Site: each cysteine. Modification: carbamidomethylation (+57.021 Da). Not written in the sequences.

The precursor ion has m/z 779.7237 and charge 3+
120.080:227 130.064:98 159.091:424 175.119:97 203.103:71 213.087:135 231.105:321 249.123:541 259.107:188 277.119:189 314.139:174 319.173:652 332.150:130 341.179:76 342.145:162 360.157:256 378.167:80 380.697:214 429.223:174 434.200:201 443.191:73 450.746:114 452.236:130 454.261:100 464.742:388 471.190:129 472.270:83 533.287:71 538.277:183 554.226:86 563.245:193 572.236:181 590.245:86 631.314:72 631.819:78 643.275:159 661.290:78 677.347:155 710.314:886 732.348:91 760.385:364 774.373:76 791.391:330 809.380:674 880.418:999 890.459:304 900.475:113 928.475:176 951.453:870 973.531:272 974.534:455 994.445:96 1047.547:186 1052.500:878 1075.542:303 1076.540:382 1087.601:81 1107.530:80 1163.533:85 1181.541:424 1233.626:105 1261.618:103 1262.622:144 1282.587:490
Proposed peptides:
1. TGHRPPNPAFWWVNGSGTEVK (confident, 99%)
Monoisotopic mass: 2336.1450 Da
Precursor mass error: +1.8 ppm
Share of listed intensity explained: 30%
Backbone bonds with an ion: 10 of 20
Source protein: Acyl-coenzyme A synthetase ACSM5, mitochondrial (Acsm5, Q8BGA8)
Position in protein: 68-88
Taxon: Mus musculus
Measured neutral mass: 2336.149 Da
Order not shown by the fragments: T1-R4, P5-N7, G15-S16, G17-K21
Fragment assignments:
120.080  imm. F
159.091  imm. W
380.697  b7^2
429.223  b8^2
452.236  b4
464.742  b9^2
533.287  y5
538.277  b10^2
631.314  b11^2
631.819  y11^2
677.347  y7
732.348  y13-NH3^2
760.385  b7
791.391  y8
890.459  y9
900.475  a9
928.475  b9
1047.547  a10
1075.542  b10
1076.540  y10
1233.626  a11
1261.618  b11
1262.622  y11
Further peaks fit a co-eluting peptide: EFTETAAVFEDGSR (2+), giving y1 175.119, b2 277.119, y3 319.173, b3 378.167, y4 434.200, y5 563.245, y6 710.314, y7 809.380, y8 880.418, y9 951.453, y10 1052.500, y11 1181.541, y12 1282.587

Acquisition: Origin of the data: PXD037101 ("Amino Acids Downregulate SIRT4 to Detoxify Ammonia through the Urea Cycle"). Sampled organism(s): Mus musculus. Experimental condition: material: liver; extract: carbamyl-lysine peptide immunoenrichment. The protease here was trypsin. For these measurements the instrument was Orbitrap Fusion Lumos and fragmentation was done by HCD.